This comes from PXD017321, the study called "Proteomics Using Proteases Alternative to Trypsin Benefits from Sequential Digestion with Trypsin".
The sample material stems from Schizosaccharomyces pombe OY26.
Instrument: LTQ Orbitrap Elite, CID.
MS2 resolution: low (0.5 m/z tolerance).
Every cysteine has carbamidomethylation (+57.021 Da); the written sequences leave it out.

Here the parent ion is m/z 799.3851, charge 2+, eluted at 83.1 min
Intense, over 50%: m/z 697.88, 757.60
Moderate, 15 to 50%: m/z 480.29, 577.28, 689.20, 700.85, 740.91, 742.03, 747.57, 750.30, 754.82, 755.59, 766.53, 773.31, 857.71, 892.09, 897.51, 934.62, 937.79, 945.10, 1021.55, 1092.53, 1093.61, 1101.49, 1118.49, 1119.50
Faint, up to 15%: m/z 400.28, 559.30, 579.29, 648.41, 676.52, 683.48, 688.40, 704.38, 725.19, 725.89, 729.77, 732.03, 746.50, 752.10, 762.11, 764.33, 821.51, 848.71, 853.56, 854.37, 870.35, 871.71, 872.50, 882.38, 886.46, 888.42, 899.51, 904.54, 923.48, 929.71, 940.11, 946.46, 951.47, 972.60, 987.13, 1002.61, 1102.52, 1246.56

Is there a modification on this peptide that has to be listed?
None.

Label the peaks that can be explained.
y4 480.29
y5 +V 579.29
y7 +NQ 821.51
y9 +AE 1021.55
y10 +A 1092.53
y12^2 +MK 676.52
y13^2 +M 742.03
b5 577.28
b6 +A 648.41
b10 1118.49
b11 +K 1246.56
b13^2 +FS 740.91
b5-H2O 559.30
b10-NH3 1101.49
y10 iso1 1093.61
b10-NH3 iso1 1102.52
b10 iso1 1119.50

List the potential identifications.
DMMKAAENQVKFSV, 90%